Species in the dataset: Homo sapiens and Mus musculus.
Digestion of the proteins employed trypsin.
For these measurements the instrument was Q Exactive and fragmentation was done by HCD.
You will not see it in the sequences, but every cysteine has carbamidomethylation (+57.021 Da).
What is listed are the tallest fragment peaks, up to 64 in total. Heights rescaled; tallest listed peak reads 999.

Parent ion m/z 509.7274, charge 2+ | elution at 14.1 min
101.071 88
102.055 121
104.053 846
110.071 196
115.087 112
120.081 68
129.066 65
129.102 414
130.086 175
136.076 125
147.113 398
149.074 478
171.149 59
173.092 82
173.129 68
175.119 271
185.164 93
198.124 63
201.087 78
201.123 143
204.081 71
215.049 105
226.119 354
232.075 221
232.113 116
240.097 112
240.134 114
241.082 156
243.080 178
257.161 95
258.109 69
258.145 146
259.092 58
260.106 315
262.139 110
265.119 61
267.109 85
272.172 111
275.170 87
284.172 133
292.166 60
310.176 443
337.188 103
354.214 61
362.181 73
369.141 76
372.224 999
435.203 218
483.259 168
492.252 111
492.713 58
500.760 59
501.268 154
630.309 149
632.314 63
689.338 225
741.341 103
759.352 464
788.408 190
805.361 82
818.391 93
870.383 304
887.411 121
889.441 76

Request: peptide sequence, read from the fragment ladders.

The precursor m/z of 509.7274 at charge 2+ translates to a neutral mass of 1017.440 Da.

Start at 19.018 (water plus a proton) and follow the y series from the C-terminus:
y1 147.113: +128.095 = K
y2 275.170: +128.057 = Q
y3 372.224: +97.054 = P
y4 501.268: +129.044 = E
y5 630.309: +129.041 = E
y6 759.352: +129.043 = E
y7 887.411: +128.059 = Q
MH+ minus the last y ion: 131.04 = M

MQEEEPQK is the matched peptide, and its calculated mass is 1017.444 Da.

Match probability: 99%
Fragment matches: {"y3": 372.224, "Imm-M": 104.053, "y6": 759.352, "y1-H2O": 129.102, "y1": 147.113, "int PQ": 226.119, "b2": 260.106, "y7-NH3": 870.383, "y7-H2O 2+": 435.203, "b2-NH3": 243.080, "y1-NH3": 130.086, "y4-H2O": 483.259, "int EE-H2O": 241.082, "y4": 501.268, "y5": 630.309, "y2-NH3": 258.145, "Imm-E": 102.055, "y7": 887.411, "a2": 232.113, "int QE-H2O": 240.097, "y6-H2O": 741.341, "y2-H2O": 257.161, "Imm-Q": 101.071, "y2": 275.170, "int QE": 258.109, "int PQ-CO": 198.124, "y3-H2O": 354.214, "int EE": 259.092}